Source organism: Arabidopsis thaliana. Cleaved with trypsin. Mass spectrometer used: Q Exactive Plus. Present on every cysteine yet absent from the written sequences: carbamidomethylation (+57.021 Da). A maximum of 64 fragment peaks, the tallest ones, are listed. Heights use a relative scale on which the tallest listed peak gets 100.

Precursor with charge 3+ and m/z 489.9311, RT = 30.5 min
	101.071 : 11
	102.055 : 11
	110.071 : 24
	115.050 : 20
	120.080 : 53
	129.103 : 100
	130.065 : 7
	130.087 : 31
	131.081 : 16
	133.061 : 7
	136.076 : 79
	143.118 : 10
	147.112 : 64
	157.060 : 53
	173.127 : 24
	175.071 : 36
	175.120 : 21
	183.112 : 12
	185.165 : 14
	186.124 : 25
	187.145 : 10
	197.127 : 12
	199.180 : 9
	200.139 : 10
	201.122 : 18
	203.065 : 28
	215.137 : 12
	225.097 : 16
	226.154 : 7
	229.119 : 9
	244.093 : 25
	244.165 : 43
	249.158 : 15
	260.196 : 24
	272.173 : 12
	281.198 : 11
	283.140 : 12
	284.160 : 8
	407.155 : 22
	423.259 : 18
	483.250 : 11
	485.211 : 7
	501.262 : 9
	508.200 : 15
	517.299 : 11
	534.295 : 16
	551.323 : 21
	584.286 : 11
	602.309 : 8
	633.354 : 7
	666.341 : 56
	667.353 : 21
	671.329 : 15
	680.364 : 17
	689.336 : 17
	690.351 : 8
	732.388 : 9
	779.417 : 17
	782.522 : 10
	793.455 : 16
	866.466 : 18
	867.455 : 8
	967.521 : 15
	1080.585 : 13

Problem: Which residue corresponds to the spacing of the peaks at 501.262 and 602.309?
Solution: Subtraction gives 101.047, which matches the residue mass of threonine (T) (101.048).

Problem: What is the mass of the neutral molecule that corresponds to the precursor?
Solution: A neutral mass of 1466.771 Da follows from (m/z − 1.00728) × 3.

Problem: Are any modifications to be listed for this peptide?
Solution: No, none to report.

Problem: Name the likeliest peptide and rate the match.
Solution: SDGKLTSLDQYIK (very high, 99%)

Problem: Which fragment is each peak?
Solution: y1 = 147.112; y2 = 260.196; y3 = 423.259; y4 = 551.323; y5 = 666.341; y6 = 779.417; y7 = 866.466; y8 = 967.521; y9 = 1080.585; y11^2+ = 633.354; b2 = 203.065; b5 = 501.262; b6 = 602.309; b7 = 689.336; y1-18 = 129.103; y1-17 = 130.087; y4-17 = 534.295; b5-18 = 483.250; b7-18 = 671.329; a2 = 175.071; internal-DQY = 407.155; imm Q = 101.071; imm Y = 136.076